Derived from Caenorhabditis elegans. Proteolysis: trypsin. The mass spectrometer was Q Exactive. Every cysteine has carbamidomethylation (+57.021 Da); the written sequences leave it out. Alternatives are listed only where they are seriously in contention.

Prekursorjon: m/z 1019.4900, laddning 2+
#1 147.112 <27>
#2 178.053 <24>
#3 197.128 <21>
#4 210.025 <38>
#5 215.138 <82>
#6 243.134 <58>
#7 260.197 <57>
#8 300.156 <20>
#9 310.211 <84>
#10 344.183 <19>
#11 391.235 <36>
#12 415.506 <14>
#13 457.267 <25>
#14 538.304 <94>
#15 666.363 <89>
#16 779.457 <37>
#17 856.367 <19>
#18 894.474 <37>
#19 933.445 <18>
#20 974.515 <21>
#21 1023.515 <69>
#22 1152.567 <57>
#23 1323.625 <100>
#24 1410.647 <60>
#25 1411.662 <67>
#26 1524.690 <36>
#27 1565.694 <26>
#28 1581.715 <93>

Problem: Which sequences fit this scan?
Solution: LTLEGNSGNEEDIQFMIK
Conf.: firm, 99%

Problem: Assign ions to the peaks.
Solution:
| m/z | ion |
|---|---|
| 147.11 | y1 |
| 260.20 | y2 |
| 391.24 | y3 |
| 538.30 | y4 |
| 666.36 | y5 |
| 779.46 | y6 |
| 894.47 | y7 |
| 1023.52 | y8 |
| 1152.57 | y9 |
| 1323.63 | y11 |
| 1410.65 | y12 |
| 1524.69 | y13 |
| 1581.72 | y14 |
| 215.14 | b2 |
| 457.27 | b4 |
| 197.13 | b2-H2O |
| 310.21 | b3-H2O |
| 243.13 | internal-LE |
| 300.16 | internal-LEG |
| 344.18 | internal-TLE |
| 1411.66 | y12 isotope |

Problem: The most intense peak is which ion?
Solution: At m/z 1323.625 the ion is y11, which denotes the last 11 residues (GNEEDIQFMIK), charge 1+.